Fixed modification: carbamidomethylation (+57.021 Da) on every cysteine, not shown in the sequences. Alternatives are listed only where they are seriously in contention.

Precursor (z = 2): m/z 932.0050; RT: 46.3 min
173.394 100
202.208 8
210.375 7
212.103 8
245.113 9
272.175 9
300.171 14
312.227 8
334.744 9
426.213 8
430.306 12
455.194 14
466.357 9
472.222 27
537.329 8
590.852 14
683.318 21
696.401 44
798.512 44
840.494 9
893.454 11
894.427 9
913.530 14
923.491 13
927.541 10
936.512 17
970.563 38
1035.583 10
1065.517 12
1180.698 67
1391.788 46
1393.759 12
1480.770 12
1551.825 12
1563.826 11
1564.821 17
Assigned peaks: y4 = 430.306 | y8 = 798.512 | y9 = 913.530 | y10 = 970.563 | y12 = 1180.698 | y12++ = 590.852 | y14 = 1391.788 | y14++ = 696.401 | y16 = 1563.826 | b2 = 300.171 | b4 = 472.222 | b6 = 683.318 | b8 = 893.454 | b10 = 1065.517 | a2 = 272.175 | p-NH3++ = 923.491 | int(PN) = 212.103 | y16 13C = 1564.821
Proposed sequence: WLGDPNPLGDPSAIVALK
Confidence in the match: 90%
Also possible: none
Modifications: none; Formula: C86H135N21O25; Error: +0.9 ppm; Backbone bonds with an ion: 7 of 17; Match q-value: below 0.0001; Protein's organism: Ferrimicrobium acidiphilum; Peptide ends: one end was not made by the enzyme; Order taken from the database: W1-L2, G3-D4, P5-N6, P7-L8, P11-I14, V15-K18

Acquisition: The biological material was derived from Ferrimicrobium acidiphilum DSM 19497. Experimental condition: run type: fraction series; strain: DSM 19497; material: cells; fraction: basic reverse phase fraction 02. Cleavage enzyme: trypsin. Instrument: Orbitrap Fusion; fragmentation: HCD.